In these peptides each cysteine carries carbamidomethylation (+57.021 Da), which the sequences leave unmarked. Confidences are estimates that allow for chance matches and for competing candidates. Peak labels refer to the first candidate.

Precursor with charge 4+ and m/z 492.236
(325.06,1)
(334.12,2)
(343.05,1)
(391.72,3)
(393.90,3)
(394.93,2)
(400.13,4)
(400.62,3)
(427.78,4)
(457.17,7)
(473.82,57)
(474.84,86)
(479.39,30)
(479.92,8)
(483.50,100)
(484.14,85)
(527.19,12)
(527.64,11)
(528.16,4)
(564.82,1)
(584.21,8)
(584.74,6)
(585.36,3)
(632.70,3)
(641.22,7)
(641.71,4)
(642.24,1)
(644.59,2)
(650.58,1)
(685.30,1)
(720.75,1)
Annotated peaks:
474.84	y9-18^2+
479.39	y4-18
483.50	y9^2+
527.64	y10^2+
584.21	y11^2+
641.22	y12^2+
Peptide matches:
#1 QQINSNNNSNSNGPGHKR | very likely
Modifications: none | Elemental formula: C76H124N32O30 | Explained intensity: 52% | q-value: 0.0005 | Organism: Saccharomyces cerevisiae | Observed mass: 1964.915 Da

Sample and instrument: Source species: Saccharomyces cerevisiae. The sample: material: Rad3-protein A immunoprecipitate (TFIIH) from whole-cell extract; medium: CSM minus leucine; extract: IgG pull-down, TEV elution, trypsin digest. The proteins underwent trypsin digestion. MS instrument: Orbitrap Eclipse. Fragment tolerance: 0.5 m/z.